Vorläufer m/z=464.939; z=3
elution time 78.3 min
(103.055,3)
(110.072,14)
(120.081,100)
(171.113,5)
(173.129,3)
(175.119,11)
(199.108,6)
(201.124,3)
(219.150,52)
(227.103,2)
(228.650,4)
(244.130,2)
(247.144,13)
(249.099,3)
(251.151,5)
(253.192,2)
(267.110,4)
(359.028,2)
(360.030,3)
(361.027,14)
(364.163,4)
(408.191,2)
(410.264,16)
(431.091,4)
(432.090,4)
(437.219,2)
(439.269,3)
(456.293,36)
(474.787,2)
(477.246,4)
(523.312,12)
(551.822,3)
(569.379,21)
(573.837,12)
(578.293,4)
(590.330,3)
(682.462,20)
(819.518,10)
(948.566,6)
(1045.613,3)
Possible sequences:
  FVTPEHLIPLAR (secure, 99%)
Modifications: none | Formula: C66H105N17O16 | Monoisotopic mass: 1391.7925 Da | Explained intensity: 89% | Protein's organism: Paracoccus denitrificans | Stretches of unproven order: F1-V2, P9-A11
Matched peaks: 120.081 is imm(F), 219.150 is a2, 456.293 is y4, 569.379 is y5, 682.462 is y6, 410.264 is y7^2, 110.072 is imm(H), 247.144 is b2, 523.312 is y9^2, 573.837 is y10^2, 175.119 is y1, 819.518 is y7, 199.108 is int(TP), 948.566 is y8, 251.151 is int(HL), 171.113 is int(TP-28), 267.110 is int(EH), 364.163 is int(PEH), 477.246 is int(PEHL), 228.650 is y4^2, 439.269 is y4-17, 173.129 is int(VT-28), 249.099 is int(EH-18), 1045.613 is y9, 590.330 is int(PEHLI), 201.124 is int(VT), 474.787 is y8^2, 227.103 is int(PE)

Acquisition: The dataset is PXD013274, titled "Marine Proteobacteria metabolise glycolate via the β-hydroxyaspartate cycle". The sample was taken from Paracoccus denitrificans PD1222. Conditions of this sample: strain: PD1222; material: cells; time: mid-exponential phase; extract: SDS lysate, tryptic peptides (SP3). Digestion: trypsin. For these measurements the instrument was Q Exactive.